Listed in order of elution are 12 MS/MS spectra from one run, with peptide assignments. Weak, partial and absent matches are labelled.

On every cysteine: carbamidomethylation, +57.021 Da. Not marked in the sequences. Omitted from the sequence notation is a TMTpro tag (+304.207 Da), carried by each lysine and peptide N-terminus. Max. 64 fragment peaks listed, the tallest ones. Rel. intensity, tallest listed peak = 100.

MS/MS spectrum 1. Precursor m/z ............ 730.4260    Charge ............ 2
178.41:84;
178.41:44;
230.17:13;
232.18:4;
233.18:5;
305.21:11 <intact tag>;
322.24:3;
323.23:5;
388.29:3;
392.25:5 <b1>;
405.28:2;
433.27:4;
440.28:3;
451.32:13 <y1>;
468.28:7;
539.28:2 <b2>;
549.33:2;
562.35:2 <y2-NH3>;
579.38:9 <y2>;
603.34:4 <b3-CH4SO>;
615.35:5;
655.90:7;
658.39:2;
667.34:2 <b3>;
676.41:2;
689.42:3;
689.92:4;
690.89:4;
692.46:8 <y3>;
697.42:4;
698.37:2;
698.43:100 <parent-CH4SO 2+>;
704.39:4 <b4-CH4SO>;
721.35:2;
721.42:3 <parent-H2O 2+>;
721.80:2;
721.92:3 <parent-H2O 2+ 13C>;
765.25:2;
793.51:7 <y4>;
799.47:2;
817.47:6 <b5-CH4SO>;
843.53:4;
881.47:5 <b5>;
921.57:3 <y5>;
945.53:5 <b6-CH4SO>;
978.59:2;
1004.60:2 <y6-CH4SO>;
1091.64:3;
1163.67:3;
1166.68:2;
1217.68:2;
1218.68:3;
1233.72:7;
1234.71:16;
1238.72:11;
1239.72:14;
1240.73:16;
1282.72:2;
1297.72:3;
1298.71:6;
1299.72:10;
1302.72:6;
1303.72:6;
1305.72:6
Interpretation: SM[+15.9949]QTIQK
P(correct): 0.90
Other contenders: nothing close

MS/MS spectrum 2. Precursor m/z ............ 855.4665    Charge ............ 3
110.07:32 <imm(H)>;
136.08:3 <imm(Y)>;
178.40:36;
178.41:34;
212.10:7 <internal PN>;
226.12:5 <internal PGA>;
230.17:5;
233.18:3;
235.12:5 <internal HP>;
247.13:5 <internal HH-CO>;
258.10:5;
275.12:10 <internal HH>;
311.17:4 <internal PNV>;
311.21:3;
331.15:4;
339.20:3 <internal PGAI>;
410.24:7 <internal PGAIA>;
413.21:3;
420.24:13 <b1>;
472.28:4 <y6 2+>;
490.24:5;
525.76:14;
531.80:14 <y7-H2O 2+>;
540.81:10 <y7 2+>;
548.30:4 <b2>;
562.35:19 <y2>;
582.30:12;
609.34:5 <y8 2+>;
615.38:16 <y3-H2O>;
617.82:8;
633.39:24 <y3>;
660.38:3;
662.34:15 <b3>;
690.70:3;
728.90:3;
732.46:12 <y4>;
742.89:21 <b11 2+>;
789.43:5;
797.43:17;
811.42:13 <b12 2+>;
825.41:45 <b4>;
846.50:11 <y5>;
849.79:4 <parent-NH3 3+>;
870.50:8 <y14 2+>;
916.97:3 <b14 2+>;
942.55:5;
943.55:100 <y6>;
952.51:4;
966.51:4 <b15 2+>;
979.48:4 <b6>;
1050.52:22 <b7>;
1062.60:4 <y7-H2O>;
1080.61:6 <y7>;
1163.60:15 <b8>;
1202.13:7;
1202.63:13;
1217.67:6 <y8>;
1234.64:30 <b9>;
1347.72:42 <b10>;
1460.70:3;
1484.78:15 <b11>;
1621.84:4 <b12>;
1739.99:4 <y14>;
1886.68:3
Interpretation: DQNYPGAIAIHHPNVAE[-18.0106]K
P(correct): 0.90
Other contenders: nothing close

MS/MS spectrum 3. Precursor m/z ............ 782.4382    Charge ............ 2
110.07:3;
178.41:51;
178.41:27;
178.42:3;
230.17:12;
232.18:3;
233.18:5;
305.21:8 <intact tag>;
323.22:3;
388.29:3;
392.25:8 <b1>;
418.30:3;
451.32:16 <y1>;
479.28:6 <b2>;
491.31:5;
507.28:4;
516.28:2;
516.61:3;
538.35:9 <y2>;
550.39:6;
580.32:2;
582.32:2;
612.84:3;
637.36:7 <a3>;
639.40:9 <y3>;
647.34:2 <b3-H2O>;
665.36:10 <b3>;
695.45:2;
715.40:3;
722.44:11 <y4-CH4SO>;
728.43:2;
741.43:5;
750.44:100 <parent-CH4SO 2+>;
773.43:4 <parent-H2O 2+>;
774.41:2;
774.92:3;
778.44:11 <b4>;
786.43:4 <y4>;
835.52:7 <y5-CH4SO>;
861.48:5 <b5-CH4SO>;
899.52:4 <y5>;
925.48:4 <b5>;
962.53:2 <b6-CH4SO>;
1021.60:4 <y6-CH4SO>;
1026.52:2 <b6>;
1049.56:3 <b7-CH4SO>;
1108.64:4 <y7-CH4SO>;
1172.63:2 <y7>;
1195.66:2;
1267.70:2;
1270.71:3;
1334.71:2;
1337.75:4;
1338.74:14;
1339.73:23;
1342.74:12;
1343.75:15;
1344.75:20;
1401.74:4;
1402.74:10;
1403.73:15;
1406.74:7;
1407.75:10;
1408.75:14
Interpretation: SSWLM[+15.9949]TSK
P(correct): 0.99
Other contenders: nothing close

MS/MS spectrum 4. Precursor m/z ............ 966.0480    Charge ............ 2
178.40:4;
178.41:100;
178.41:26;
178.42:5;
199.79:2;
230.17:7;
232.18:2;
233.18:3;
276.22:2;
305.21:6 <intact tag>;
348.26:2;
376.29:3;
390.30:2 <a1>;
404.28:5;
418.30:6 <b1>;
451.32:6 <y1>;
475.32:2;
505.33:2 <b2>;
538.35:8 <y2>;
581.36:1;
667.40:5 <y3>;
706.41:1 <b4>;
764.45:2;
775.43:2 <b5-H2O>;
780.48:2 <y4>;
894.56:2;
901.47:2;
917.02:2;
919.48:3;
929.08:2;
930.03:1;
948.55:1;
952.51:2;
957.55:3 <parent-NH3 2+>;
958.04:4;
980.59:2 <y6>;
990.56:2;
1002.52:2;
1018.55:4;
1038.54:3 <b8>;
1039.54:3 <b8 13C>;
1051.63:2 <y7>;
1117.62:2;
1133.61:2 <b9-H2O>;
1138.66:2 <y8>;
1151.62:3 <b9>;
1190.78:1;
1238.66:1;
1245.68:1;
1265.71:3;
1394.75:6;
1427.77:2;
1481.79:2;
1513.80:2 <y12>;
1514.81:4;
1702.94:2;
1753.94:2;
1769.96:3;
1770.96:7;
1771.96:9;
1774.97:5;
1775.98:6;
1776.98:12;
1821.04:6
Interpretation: ISSNSSASILESK
P(correct): 0.99
Other contenders: nothing close

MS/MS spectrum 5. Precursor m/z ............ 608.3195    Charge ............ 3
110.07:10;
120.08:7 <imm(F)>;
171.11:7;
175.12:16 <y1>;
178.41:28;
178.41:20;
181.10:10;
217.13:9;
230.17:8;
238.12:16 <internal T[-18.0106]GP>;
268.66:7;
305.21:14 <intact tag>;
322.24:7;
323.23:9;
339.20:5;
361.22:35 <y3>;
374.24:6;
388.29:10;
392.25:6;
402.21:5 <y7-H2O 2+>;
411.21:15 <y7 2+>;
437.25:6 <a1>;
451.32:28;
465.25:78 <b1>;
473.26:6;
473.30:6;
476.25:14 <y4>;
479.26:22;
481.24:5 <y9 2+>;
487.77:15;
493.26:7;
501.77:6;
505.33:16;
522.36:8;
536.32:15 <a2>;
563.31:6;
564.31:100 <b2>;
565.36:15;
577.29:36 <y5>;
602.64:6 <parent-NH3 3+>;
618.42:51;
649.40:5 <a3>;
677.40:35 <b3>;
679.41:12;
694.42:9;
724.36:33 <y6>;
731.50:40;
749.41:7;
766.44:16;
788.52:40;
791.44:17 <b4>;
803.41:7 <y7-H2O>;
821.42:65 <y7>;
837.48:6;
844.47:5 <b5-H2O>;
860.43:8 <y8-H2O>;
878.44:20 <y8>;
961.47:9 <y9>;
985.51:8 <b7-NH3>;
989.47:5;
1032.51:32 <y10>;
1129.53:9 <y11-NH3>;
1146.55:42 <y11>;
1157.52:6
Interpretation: CVINAT[-18.0106]GPFTDSVR
P(correct): 0.85
Other contenders: anything else - 0.15

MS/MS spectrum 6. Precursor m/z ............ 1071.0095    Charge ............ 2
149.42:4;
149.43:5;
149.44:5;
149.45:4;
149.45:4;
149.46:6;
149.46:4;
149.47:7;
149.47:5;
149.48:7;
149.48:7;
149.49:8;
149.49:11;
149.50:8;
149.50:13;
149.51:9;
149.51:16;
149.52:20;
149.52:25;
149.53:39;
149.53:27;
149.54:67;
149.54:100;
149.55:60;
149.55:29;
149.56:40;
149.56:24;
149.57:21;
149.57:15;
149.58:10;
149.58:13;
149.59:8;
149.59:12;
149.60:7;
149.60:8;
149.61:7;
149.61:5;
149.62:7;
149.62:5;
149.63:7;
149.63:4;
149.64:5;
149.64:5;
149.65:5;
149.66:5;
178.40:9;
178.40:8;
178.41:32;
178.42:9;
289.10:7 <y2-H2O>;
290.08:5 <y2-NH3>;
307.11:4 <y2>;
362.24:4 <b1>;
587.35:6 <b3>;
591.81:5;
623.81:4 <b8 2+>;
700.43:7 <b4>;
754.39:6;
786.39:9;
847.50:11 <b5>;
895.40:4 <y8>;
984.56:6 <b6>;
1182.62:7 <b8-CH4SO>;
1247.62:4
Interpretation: GPQLFHM[+15.9949]DPSGTFVQC
P(correct): 0.75
Other contenders: anything else - 0.25

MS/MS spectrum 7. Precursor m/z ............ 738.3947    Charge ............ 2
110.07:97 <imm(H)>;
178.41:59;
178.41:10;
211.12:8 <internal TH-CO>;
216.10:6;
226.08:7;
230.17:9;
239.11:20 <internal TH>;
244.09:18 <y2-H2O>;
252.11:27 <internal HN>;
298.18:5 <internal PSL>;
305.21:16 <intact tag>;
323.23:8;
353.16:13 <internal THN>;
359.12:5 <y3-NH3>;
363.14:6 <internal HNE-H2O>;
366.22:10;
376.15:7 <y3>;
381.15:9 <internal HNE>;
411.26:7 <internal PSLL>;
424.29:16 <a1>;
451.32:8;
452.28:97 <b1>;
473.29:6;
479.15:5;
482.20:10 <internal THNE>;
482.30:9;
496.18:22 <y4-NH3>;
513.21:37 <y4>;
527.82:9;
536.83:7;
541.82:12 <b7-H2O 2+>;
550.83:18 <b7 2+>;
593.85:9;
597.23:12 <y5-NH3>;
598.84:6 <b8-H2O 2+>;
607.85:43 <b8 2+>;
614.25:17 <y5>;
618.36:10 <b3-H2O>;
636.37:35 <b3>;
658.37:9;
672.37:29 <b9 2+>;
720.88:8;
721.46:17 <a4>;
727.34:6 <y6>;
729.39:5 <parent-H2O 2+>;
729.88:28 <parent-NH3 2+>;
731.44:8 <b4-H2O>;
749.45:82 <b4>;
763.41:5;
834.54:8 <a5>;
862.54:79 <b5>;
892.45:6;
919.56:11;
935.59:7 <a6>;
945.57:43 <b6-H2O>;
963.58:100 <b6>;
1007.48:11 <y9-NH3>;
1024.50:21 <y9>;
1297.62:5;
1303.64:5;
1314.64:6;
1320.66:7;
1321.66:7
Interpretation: FPSLLTHNEN
P(correct): 0.99
Other contenders: nothing close

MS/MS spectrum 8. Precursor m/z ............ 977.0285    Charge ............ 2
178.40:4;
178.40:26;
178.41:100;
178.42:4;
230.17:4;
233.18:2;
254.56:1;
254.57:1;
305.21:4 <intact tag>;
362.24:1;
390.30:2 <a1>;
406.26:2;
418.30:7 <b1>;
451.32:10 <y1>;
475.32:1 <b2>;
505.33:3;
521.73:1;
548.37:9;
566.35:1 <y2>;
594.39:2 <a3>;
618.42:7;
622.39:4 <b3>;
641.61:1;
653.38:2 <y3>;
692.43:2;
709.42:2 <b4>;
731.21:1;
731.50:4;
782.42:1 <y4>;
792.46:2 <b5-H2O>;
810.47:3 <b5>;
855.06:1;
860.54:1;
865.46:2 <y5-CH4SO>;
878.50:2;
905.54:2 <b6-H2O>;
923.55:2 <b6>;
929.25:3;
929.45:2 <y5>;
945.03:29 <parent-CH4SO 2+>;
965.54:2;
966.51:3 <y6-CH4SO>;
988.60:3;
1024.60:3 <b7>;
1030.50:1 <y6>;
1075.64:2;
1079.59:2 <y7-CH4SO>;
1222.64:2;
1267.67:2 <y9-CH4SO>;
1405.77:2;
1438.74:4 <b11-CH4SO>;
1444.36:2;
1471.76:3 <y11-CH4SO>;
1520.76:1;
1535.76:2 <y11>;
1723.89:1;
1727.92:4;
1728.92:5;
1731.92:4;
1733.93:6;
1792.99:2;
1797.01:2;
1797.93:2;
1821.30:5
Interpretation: IGFSTLTM[+15.9949]ESDK
P(correct): 0.90
Other contenders: nothing close

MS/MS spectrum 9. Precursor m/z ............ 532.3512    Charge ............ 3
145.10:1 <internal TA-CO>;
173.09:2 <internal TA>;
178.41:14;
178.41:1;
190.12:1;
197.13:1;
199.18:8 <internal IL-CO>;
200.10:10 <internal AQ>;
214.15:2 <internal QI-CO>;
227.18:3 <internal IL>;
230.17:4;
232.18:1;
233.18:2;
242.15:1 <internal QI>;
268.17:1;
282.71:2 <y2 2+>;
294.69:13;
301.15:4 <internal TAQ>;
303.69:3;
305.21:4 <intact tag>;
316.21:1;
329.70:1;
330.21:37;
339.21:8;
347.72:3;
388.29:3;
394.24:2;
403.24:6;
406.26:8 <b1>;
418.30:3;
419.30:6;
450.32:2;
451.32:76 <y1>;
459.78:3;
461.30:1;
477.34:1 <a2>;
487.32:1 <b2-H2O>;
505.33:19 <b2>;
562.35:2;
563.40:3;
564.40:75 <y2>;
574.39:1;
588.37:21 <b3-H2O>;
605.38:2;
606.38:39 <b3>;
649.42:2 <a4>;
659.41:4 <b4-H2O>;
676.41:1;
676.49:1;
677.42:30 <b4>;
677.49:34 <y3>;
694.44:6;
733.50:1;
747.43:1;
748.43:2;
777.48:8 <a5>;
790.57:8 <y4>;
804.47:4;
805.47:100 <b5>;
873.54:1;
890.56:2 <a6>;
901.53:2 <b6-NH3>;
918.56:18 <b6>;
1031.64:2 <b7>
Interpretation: TVTAQILLK
P(correct): 0.99
Other contenders: nothing close

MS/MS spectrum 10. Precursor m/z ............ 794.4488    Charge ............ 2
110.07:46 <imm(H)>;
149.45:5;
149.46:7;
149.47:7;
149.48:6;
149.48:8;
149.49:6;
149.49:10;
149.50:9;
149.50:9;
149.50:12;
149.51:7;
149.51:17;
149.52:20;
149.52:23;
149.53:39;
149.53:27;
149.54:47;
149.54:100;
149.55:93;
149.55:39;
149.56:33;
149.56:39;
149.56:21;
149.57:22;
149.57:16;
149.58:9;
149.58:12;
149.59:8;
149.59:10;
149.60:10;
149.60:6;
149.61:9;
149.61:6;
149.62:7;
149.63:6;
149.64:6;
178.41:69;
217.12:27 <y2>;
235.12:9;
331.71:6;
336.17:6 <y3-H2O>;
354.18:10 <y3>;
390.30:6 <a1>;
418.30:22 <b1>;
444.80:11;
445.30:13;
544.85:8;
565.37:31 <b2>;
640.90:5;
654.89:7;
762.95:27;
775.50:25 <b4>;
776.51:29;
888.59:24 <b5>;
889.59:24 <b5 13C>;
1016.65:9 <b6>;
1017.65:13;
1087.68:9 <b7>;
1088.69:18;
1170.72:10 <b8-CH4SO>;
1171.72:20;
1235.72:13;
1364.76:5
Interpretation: LFPLIQAM[+15.9949]HPT
P(correct): 0.99
Other contenders: nothing close

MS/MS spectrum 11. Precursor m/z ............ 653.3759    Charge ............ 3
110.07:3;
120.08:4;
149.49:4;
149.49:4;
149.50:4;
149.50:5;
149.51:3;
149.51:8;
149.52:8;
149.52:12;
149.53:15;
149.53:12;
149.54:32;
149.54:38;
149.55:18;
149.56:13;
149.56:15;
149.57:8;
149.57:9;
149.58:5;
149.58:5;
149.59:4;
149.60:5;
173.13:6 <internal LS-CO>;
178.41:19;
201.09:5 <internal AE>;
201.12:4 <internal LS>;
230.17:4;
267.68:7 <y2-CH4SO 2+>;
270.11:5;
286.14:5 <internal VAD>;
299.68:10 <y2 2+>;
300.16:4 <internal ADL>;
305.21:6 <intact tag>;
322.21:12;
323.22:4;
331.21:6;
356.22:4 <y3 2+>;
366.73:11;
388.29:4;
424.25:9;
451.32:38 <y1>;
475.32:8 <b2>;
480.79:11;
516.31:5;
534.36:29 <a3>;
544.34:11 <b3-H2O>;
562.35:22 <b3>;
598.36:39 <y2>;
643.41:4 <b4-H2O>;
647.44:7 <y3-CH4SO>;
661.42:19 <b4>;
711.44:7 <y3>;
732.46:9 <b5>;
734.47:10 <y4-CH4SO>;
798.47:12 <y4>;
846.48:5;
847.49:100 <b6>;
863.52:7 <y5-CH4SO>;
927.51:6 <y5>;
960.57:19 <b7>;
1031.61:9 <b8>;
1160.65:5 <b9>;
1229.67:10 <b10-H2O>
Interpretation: GLSVADLAESIM[+15.9949]K
P(correct): 0.99
Other contenders: nothing close

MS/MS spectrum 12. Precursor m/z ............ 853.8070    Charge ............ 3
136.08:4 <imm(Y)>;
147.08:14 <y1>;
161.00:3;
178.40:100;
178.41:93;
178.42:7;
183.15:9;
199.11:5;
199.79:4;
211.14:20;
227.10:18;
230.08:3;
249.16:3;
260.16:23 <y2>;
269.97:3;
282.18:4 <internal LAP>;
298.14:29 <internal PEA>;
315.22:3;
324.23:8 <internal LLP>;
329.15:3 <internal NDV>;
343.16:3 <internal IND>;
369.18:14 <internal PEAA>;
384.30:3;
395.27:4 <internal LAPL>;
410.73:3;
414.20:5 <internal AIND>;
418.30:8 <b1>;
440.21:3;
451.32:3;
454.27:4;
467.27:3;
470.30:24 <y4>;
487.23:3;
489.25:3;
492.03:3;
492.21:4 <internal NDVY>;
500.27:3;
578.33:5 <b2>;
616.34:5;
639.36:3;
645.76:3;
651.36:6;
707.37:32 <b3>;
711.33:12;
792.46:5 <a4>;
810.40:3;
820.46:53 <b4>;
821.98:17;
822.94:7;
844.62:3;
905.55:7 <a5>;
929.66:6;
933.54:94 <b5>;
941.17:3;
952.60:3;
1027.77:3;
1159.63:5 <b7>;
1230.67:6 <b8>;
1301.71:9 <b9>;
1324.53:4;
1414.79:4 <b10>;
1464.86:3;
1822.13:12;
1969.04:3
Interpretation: ICELLPEAAINDVYLAPLLQ
P(correct): 0.99
Other contenders: nothing close

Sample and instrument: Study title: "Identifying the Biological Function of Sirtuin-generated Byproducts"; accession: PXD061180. Species of origin: Homo sapiens. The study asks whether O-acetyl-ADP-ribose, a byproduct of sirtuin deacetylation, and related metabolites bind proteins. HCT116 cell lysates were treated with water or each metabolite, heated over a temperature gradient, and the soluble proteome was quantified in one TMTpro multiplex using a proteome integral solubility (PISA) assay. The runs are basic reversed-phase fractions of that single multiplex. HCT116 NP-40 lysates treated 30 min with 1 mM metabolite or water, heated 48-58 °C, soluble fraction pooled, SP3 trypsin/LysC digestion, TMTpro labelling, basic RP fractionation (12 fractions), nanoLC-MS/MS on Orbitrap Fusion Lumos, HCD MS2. The digestion used trypsin. MS2 spectra: HCD, acquired on Orbitrap Fusion Lumos.